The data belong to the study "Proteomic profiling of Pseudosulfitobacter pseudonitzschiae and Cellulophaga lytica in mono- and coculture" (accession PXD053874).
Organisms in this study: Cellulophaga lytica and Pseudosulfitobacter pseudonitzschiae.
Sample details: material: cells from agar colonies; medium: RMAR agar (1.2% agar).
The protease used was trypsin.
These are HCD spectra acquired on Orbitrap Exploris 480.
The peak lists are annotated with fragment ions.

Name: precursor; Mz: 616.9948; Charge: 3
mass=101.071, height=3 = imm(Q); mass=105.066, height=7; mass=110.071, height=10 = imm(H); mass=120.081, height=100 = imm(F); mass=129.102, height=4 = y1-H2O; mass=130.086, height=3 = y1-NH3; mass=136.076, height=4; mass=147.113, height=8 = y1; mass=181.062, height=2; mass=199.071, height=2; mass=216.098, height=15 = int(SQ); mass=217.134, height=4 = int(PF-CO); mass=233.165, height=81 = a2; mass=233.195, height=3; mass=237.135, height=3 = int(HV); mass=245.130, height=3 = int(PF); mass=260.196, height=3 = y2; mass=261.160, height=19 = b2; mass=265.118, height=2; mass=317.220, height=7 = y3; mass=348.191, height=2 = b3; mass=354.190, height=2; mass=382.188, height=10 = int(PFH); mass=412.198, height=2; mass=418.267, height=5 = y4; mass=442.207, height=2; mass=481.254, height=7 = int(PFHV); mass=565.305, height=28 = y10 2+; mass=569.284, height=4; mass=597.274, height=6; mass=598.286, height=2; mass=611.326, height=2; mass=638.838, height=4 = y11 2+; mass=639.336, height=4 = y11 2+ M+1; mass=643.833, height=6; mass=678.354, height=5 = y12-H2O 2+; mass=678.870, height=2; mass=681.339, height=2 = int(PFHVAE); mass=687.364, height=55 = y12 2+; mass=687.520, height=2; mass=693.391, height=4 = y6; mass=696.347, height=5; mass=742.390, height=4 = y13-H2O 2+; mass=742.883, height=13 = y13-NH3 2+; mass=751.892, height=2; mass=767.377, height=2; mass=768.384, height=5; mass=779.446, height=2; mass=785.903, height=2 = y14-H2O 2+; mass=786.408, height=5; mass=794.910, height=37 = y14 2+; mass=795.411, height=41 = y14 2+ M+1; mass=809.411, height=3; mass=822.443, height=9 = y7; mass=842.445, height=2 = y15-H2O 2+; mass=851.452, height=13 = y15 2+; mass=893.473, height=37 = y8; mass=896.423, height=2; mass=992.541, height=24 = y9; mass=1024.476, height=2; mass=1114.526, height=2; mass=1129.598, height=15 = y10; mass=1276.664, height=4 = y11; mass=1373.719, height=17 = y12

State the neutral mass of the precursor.
1847.963 Da, the result of (m/z minus 1.00728) times 3.

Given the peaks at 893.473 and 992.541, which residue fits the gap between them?
With a residue mass of 99.068, valine (V) matches the gap of 99.068.

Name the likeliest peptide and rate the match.
FLSQPFHVAEQFTGLK, 99%

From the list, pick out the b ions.
b2 and b3.

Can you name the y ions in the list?
y1, y2, y3, y4, y6, y7, y8, y9, y10, y11, y12, y14 and y15.